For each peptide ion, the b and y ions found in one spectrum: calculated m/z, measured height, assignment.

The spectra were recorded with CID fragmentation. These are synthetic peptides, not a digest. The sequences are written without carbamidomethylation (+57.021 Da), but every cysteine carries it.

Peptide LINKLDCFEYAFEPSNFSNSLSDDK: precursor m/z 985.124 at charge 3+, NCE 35
377.167, 30 (y3)
433.199, 10 (y8(2+))
464.199, 140 (y4)
469.313, 30 (b4)
567.287, 20 (b9(2+))
577.283, 60 (y5)
582.397, 50 (b5)
648.818, 50 (b10(2+))
655.797, 899 (y12(2+))
664.315, 90 (y6)
684.337, 120 (b11(2+))
697.424, 50 (b6)
720.318, 70 (y13(2+))
757.871, 80 (b12(2+))
778.358, 120 (y7)
793.852, 150 (y14(2+))
822.392, 480 (b13(2+))
829.371, 80 (y15(2+))
857.455, 40 (b7)
865.390, 290 (y8)
870.919, 50 (b14(2+))
910.902, 60 (y16(2+))
914.435, 50 (b15(2+))
971.456, 100 (b16(2+))
975.424, 10 (y17(2+))
1004.523, 40 (b8)
1012.458, 140 (y9)
1044.990, 220 (b17(2+))
1048.958, 50 (y18(2+))
1088.506, 60 (b18(2+))
1126.501, 90 (y10)
1128.973, 20 (y19(2+))
1133.566, 90 (b9)
1189.044, 30 (b20(2+))
1213.533, 70 (y11)
1243.029, 20 (y21(2+))
1245.586, 120 (b21(2+))
1289.102, 50 (b22(2+))
1296.629, 90 (b10)
1307.076, 10 (y22(2+))
1310.586, 999 (y12)
1346.615, 70 (b23(2+))
1364.098, 20 (y23(2+))
1367.666, 130 (b11)
1404.129, 30 (b24(2+))
1439.629, 140 (y13)
1514.735, 90 (b12)
1586.697, 50 (y14)
1643.777, 210 (b13)

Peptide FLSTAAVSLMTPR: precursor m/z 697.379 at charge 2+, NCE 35
261.160, 58 (b2)
272.172, 307 (y2)
348.192, 19 (b3)
373.219, 788 (y3)
449.239, 19 (b4)
504.260, 403 (y4)
520.277, 768 (b5)
567.303, 38 (y11(2+))
591.314, 173 (b6)
617.344, 327 (y5)
690.382, 38 (b7)
704.376, 711 (y6)
777.414, 96 (b8)
803.444, 442 (y7)
874.482, 999 (y8)
890.498, 154 (b9)
945.519, 154 (y9)
1021.539, 538 (b10)
1046.566, 77 (y10)
1122.586, 307 (b11)
1133.598, 250 (y11)
1219.639, 58 (b12)

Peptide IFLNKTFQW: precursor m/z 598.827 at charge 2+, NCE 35
205.097, 200 (y1)
261.160, 450 (b2)
333.156, 90 (y2)
374.244, 90 (b3)
468.751, 90 (y7(2+))
480.224, 70 (y3)
488.287, 160 (b4)
496.782, 110 (b8(2+))
542.285, 100 (y8(2+))
581.272, 190 (y4)
616.382, 90 (b5)
709.367, 110 (y5)
717.429, 80 (b6)
823.410, 390 (y6)
864.498, 160 (b7)
936.494, 999 (y7)
992.556, 589 (b8)
1083.562, 70 (y8)

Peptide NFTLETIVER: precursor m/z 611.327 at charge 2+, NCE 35
175.119, 111 (y1)
262.119, 416 (b2)
304.162, 139 (y2)
363.166, 222 (b3)
403.230, 222 (y3)
430.248, 83 (y7(2+))
476.250, 166 (b4)
480.772, 555 (y8(2+))
516.314, 222 (y4)
554.306, 416 (y9(2+))
605.293, 55 (b5)
617.362, 166 (y5)
706.341, 55 (b6)
746.404, 500 (y6)
819.425, 83 (b7)
859.488, 444 (y7)
918.493, 83 (b8)
960.536, 999 (y8)
1047.536, 83 (b9)
1107.604, 28 (y9)

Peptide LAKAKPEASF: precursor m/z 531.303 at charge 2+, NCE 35
166.086, 40 (y1)
185.128, 40 (b2)
253.118, 120 (y2)
313.223, 60 (b3)
324.155, 20 (y3)
369.729, 20 (b7(2+))
375.195, 10 (y7(2+))
384.261, 210 (b4)
405.248, 110 (b8(2+))
439.243, 999 (y8(2+))
448.764, 360 (b9(2+))
453.198, 140 (y4)
474.761, 340 (y9(2+))
512.355, 240 (b5)
550.251, 310 (y5)
678.346, 180 (y6)
738.451, 80 (b7)
749.383, 569 (y7)
809.488, 190 (b8)
877.478, 170 (y8)
896.520, 80 (b9)

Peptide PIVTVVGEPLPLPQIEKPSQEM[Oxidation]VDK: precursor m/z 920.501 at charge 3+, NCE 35
310.213, 70 (b3)
411.260, 40 (b4)
510.329, 120 (b5)
539.266, 10 (y9(2+))
609.397, 140 (b6)
666.419, 20 (b7)
772.885, 30 (y13(2+))
795.461, 190 (b8)
829.427, 20 (y14(2+))
877.953, 50 (y15(2+))
892.514, 60 (b9)
906.037, 40 (b17(2+))
934.495, 20 (y16(2+))
949.430, 30 (y8)
983.022, 949 (y17(2+))
998.080, 10 (b19(2+))
1005.598, 10 (b10)
1047.543, 190 (y18(2+))
1062.109, 10 (b20(2+))
1076.054, 999 (y19(2+))
1077.525, 679 (y9)
1102.651, 10 (b11)
1125.588, 889 (y20(2+))
1126.630, 669 (b21(2+))
1175.122, 40 (y21(2+))
1215.735, 30 (b12)
1225.646, 190 (y22(2+))
1275.180, 150 (y23(2+))
1307.196, 20 (b24(2+))

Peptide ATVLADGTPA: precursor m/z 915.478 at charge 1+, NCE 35
456.282, 11 (b5)
531.241, 11 (y6)
571.309, 45 (b6)
628.330, 23 (b7)
644.325, 11 (y7)
729.378, 999 (b8)
826.430, 11 (b9)

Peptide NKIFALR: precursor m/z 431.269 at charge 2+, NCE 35
175.119, 80 (y1)
243.145, 280 (b2)
288.203, 30 (y2)
356.229, 400 (b3)
359.240, 90 (y3)
374.247, 110 (y6(2+))
503.298, 40 (b4)
506.309, 869 (y4)
574.335, 20 (b5)
619.393, 999 (y5)
687.419, 30 (b6)

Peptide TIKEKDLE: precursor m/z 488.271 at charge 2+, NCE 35
148.060, 50 (y1)
215.139, 180 (b2)
261.145, 110 (y2)
343.234, 20 (b3)
358.203, 30 (b6(2+))
376.171, 10 (y3)
381.206, 709 (y6(2+))
414.745, 260 (b7(2+))
437.748, 120 (y7(2+))
472.277, 60 (b4)
504.266, 60 (y4)
600.372, 40 (b5)
633.309, 280 (y5)
715.398, 120 (b6)
761.404, 999 (y6)
828.483, 120 (b7)

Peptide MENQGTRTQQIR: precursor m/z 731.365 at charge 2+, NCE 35
261.090, 50 (b2)
288.203, 40 (y2)
375.133, 40 (b3)
401.238, 10 (y6(2+))
416.262, 60 (y3)
451.762, 20 (y7(2+))
480.273, 60 (y8(2+))
503.192, 30 (b4)
523.738, 10 (b9(2+))
544.320, 170 (y4)
560.213, 20 (b5)
587.767, 50 (b10(2+))
601.323, 999 (y10(2+))
644.309, 30 (b11(2+))
645.368, 250 (y5)
661.261, 10 (b6)
665.845, 10 (y11(2+))
801.469, 10 (y6)
817.362, 100 (b7)
918.410, 60 (b8)
1046.468, 90 (b9)
1174.527, 100 (b10)
1287.611, 210 (b11)

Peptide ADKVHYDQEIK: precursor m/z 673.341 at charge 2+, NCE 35
260.197, 170 (y2)
276.150, 30 (b5(2+))
315.166, 70 (b3)
389.239, 20 (y3)
414.235, 360 (b4)
415.196, 60 (b7(2+))
466.727, 40 (y7(2+))
516.261, 50 (y8(2+))
517.298, 240 (y4)
543.746, 60 (b9(2+))
551.294, 240 (b5)
580.309, 430 (y9(2+))
600.288, 230 (b10(2+))
632.325, 170 (y5)
637.822, 30 (y10(2+))
714.357, 90 (b6)
795.388, 370 (y6)
829.384, 350 (b7)
932.447, 999 (y7)
957.442, 30 (b8)
1031.516, 280 (y8)
1086.485, 310 (b9)
1199.569, 180 (b10)

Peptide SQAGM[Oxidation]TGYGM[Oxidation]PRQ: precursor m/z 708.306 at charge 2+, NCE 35
216.098, 30 (b2)
287.135, 20 (b3)
303.178, 10 (y2)
344.156, 20 (b4)
400.230, 999 (y3)
491.192, 50 (b5)
547.266, 130 (y4)
565.242, 140 (y10(2+))
592.240, 200 (b6)
600.760, 390 (y11(2+))
604.287, 599 (y5)
635.271, 390 (b12(2+))
649.261, 60 (b7)
767.350, 200 (y6)
812.324, 90 (b8)
824.372, 420 (y7)
869.346, 50 (b9)
925.420, 350 (y8)
1016.381, 430 (b10)
1072.455, 240 (y9)
1129.476, 230 (y10)
1200.514, 40 (y11)
1269.535, 50 (b12)

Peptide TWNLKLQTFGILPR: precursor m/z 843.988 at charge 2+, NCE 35
272.172, 90 (y2)
288.134, 170 (b2)
385.256, 210 (y3)
402.177, 160 (b3)
442.753, 20 (b7(2+))
498.340, 70 (y4)
515.261, 150 (b4)
555.361, 220 (y5)
566.811, 20 (b9(2+))
586.861, 100 (y10(2+))
595.322, 10 (b10(2+))
643.356, 100 (b5)
700.425, 340 (y12(2+))
702.430, 200 (y6)
756.440, 250 (b6)
756.932, 70 (b13(2+))
793.464, 70 (y13(2+))
803.477, 390 (y7)
884.499, 90 (b7)
931.536, 629 (y8)
985.547, 60 (b8)
1044.620, 999 (y9)
1132.615, 70 (b9)
1172.715, 460 (y10)
1189.636, 40 (b10)
1285.799, 140 (y11)
1302.720, 150 (b11)
1399.842, 80 (y12)
1415.805, 130 (b12)
1512.857, 20 (b13)

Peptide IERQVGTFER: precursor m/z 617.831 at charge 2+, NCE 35
175.119, 40 (y1)
243.134, 50 (b2)
304.162, 20 (y2)
399.235, 140 (b3)
451.230, 40 (y3)
466.253, 30 (b8(2+))
496.767, 999 (y8(2+))
527.294, 70 (b4)
530.775, 20 (b9(2+))
552.278, 80 (y4)
561.289, 60 (y9(2+))
609.299, 509 (y5)
626.362, 50 (b5)
683.383, 40 (b6)
708.367, 180 (y6)
784.431, 70 (b7)
836.426, 270 (y7)
931.500, 80 (b8)
1060.542, 320 (b9)